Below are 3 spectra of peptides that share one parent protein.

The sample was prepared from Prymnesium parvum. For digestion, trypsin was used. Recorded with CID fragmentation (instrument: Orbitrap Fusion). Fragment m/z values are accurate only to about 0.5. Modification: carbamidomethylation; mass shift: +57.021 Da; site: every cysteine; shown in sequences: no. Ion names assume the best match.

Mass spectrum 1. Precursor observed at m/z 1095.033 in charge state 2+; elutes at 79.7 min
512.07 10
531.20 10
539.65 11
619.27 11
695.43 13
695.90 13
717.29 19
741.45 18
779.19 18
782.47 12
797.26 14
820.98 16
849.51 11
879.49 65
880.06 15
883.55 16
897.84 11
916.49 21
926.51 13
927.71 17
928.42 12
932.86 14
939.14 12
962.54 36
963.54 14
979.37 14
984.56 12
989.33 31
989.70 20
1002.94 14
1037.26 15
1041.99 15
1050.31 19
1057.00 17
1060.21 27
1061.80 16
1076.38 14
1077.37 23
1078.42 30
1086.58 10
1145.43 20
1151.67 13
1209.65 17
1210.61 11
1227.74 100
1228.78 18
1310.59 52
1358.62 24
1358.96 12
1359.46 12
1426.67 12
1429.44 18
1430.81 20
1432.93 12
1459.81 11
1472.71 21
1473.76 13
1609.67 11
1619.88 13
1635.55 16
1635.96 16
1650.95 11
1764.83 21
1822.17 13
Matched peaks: 695.43: y7; 782.47: y8; 879.49: y9; 962.54: b8; 963.54: b8 13C; 989.33: y18++; 1227.74: y12; 1228.78: y12 13C; 1310.59: b11; 1358.62: y13; 1472.71: y14; 1473.76: y14 13C; 1650.95: b15; 1764.83: y16
ID: IVLVEYNMPNHPSGVGGYDK (0.99)

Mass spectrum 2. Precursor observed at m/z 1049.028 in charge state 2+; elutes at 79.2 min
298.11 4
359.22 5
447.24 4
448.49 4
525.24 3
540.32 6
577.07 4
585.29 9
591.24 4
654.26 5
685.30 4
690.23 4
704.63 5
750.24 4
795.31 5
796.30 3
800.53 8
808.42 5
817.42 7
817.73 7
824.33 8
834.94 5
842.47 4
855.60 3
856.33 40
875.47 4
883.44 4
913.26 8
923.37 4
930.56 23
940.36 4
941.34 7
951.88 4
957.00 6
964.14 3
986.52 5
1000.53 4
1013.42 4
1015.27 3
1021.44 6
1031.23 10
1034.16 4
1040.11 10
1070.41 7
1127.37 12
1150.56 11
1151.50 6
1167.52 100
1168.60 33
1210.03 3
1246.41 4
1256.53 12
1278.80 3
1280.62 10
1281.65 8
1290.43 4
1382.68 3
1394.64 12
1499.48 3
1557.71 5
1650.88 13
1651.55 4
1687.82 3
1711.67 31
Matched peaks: 298.11: b3; 447.24: y5; 540.32: b5; 585.29: y7-H2O; 685.30: b6-H2O; 690.23: y8; 800.53: b7-NH3; 817.42: b7; 930.56: b8; 957.00: y18++; 1040.11: precursor-H2O++; 1070.41: y11; 1150.56: y12-NH3; 1151.50: y12-NH3 13C; 1167.52: y12; 1168.60: y12 13C; 1278.80: b11; 1280.62: y13; 1281.65: y13 13C; 1394.64: y14; 1557.71: y15; 1650.88: b15
ID: LALIEYNIPNHESGVGGADK (0.99)

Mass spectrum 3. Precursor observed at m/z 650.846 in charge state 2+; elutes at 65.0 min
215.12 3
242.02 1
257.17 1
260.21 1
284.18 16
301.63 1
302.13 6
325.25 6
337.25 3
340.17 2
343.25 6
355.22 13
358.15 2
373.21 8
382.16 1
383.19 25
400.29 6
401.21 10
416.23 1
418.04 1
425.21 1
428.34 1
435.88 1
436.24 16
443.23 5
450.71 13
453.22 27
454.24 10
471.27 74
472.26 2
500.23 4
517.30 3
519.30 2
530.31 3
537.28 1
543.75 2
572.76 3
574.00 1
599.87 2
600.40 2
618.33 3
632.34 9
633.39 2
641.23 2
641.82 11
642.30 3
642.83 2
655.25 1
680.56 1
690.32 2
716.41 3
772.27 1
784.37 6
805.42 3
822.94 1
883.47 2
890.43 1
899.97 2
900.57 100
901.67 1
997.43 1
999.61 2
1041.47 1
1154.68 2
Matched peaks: 215.12: b2; 260.21: y2; 284.18: b3-H2O; 302.13: b3; 373.21: a4; 383.19: b4-H2O; 401.21: b4; 450.71: y8++; 500.23: y9++; 530.31: y5; 641.82: precursor-H2O++; 690.32: y6; 883.47: y8-NH3; 900.57: y8; 901.67: y8 13C; 999.61: y9
ID: VDSVPICNGVIK (0.99)

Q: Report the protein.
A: DUF6815 domain-containing protein (AB1Y20_023403, A0AB34JDR4).

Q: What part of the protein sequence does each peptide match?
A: LALIEYNIPNHESGVGGADK (78-97), IVLVEYNMPNHPSGVGGYDK (502-521), VDSVPICNGVIK (528-539).

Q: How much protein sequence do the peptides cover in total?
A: covered=52; length=1337 residues; coverage=4%